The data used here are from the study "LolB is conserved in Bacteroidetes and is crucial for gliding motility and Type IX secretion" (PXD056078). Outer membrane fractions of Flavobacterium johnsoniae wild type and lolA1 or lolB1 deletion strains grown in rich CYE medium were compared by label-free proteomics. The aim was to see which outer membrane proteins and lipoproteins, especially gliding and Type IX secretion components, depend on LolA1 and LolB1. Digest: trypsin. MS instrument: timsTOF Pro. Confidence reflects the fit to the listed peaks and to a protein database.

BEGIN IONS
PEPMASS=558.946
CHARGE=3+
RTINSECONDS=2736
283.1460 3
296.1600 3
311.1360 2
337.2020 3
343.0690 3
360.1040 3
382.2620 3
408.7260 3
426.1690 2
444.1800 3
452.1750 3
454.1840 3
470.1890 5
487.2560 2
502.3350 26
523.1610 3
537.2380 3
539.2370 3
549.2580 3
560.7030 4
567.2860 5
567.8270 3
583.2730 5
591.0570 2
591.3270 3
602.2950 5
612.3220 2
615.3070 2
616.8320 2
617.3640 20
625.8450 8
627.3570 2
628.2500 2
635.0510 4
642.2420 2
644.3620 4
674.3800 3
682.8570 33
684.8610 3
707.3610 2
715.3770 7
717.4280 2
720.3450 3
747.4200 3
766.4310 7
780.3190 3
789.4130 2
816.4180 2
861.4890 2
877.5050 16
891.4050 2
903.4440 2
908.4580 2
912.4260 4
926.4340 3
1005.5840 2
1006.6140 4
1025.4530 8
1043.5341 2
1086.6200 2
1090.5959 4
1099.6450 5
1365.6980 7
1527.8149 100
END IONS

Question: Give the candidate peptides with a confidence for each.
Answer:
* FYDDEKIFDITLR, 90%

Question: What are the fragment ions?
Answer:
502.3350 y(4)
617.3640 y(5)
877.5050 y(7)
567.8270 y(9)²⁺
682.8570 y(11)²⁺
311.1360 b(2)
426.1690 b(3)
616.8320 y(10)-NH3²⁺
780.3190 b(6)-H2O
283.1460 a(2)
360.1040 int(DDE)

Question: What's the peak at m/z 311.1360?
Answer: The peak at m/z 311.1360 is assigned to b(2), which represents the first 2 residues (FY), charge 1+.

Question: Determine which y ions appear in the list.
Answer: y4, y5, y7, y9 and y11.